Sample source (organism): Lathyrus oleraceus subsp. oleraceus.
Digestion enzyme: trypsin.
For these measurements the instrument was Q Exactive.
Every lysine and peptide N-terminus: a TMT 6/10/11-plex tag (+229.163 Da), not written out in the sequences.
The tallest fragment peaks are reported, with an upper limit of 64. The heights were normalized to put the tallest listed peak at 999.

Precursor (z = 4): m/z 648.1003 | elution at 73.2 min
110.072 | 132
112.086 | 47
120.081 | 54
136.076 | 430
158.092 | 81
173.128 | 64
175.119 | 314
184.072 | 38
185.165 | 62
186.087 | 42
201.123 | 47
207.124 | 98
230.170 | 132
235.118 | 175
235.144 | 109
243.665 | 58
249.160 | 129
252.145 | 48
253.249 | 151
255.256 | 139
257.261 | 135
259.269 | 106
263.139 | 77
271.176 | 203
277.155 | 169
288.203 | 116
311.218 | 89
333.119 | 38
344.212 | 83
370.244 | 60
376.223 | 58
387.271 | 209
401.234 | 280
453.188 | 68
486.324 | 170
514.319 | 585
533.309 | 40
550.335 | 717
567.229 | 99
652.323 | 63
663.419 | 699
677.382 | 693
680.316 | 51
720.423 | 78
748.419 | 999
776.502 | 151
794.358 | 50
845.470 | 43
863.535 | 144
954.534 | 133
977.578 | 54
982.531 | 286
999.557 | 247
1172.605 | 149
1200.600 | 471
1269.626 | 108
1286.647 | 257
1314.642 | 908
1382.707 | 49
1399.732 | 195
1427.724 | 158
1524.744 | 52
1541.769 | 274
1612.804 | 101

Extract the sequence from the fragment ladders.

The precursor at m/z 648.1003, charge 4+, has a neutral mass of 2588.372 Da.

Stepping through the y ions from the C-terminus, beginning from water plus a proton (19.018):
y1 175.119: +156.101 = R
y2 288.203: +113.084 = L/I
y3 387.271: +99.068 = V
y4 550.335: +163.064 = Y
y5 663.419: +113.084 = L/I
y6 776.502: +113.083 = L/I
y7 863.535: +87.033 = S
y8 977.578: +114.043 = N
From the last y ion to the whole peptide (MH+): 1611.80 = a gap of unknown composition

Starting from a proton (1.007), the b series reads from the N-terminus:
b1 344.212: +343.205 = N with the terminal +229.16
b2 401.234: +57.022 = G
b3 514.319: +113.085 = L/I
b4 677.382: +163.063 = Y
b5 748.419: +71.037 = A
b6 845.470: +97.051 = P
b7 982.531: +137.061 = H
b? 1200.600: +218.069 = a gap consistent with A + M(+15.99), or M + S
b? 1314.642: +114.042 = N
b? 1427.724: +113.082 = L/I
b? 1541.769: +114.045 = N
b? 1612.804: +71.035 = A

From these steps alone: NGLYAPH[218.069 Da]NLNANSLLYVLR. L stands for leucine or isoleucine, which have the same mass.

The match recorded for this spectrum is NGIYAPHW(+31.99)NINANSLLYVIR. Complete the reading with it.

- W(+31.99): calculated 218.069, observed 218.069
The whole peptide comes to 2588.370 Da, against 2588.372 measured.

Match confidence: 0.90
Fragment ions:
175.12,y_1 +R
288.20,y_2 +I
387.27,y_3 +V
550.34,y_4 +Y
663.42,y_5 +L
776.50,y_6 +L
863.54,y_7 +S
977.58,y_8 +N
344.21,b_1 +N
401.23,b_2 +G
514.32,b_3 +I
677.38,b_4 +Y
748.42,b_5 +A
845.47,b_6 +P
982.53,b_7 +H
1200.60,b_8 +W(+31.99)
1314.64,b_9 +N
1427.72,b_10 +I
1541.77,b_11 +N
1612.80,b_12 +A
158.09,y_1-NH3
271.18,y_2-NH3
370.24,y_3-NH3
533.31,y_4-NH3
1524.74,b_11-NH3
486.32,a_3
720.42,a_5
954.53,a_7
1172.61,a_8
1286.65,a_9
1399.73,a_10
173.13,SL-CO internal
186.09,NA internal
201.12,SL internal
207.12,PH-CO internal
235.12,PH internal
235.14,YV-CO internal
249.16,IY-CO internal
263.14,YV internal
277.16,IY internal
333.12,W(+31.99)N internal
376.22,LYV internal
453.19,PHW(+31.99) internal
567.23,PHW(+31.99)N internal
680.32,PHW(+31.99)NI internal
794.36,PHW(+31.99)NIN internal
110.07,Imm-H
112.09,Imm-R-NH3
136.08,Imm-Y
230.17,cleaved tag